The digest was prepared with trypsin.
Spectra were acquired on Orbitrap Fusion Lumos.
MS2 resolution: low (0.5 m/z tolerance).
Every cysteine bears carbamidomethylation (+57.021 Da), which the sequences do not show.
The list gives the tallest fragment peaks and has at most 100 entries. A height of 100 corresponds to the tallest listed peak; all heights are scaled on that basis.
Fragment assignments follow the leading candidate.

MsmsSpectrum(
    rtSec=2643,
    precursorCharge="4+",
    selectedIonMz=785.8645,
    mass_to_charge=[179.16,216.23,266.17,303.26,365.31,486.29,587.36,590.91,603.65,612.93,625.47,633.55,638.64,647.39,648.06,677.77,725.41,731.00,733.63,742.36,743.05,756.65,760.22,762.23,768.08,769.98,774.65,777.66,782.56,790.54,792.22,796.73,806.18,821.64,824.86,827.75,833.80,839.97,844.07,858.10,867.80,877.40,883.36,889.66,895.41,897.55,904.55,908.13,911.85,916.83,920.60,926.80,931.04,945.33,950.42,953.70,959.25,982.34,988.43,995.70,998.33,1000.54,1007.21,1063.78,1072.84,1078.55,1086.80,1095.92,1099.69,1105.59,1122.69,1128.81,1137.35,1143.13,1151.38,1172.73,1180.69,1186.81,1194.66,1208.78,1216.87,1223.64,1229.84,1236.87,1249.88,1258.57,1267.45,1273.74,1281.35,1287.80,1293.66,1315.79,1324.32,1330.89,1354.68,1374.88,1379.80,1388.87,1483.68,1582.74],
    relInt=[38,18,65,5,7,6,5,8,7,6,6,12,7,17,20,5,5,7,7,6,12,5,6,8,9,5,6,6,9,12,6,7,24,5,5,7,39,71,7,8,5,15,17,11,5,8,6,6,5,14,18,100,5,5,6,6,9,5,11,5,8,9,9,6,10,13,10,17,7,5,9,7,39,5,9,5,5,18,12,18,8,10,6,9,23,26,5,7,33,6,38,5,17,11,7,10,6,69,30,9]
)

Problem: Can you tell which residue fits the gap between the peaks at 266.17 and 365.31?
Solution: It works out to 99.14, which fits valine (V) (residue mass 99.07).

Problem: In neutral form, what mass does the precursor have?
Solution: Take the m/z, subtract 1.00728, multiply what remains by 4, and you get 3139.429 Da.

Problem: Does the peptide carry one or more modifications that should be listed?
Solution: Negative.

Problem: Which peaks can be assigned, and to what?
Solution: y1 179.16; b2 216.23; y2 266.17; b3 303.26; y3 365.31; b5-H2O 486.29; b12++ 590.91; y5 625.47; y11++ 633.55; b13++ 647.39; b24+++ 806.18; b26+++ 883.36; b28+++ 959.25; b29+++ 988.43; y19-H2O++ 1000.54; b22-H2O++ 1086.80; b22++ 1095.92; b11-H2O 1105.59; b12 1180.69; b25-H2O++ 1249.88; b25++ 1258.57; b13 1293.66; b26++ 1324.32; b27++ 1388.87

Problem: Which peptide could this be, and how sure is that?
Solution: SQSSNPGEAKHGIPEAADVRGTPQTMEVSC
ID confidence: secure, 99%
Alternative assignments: nothing close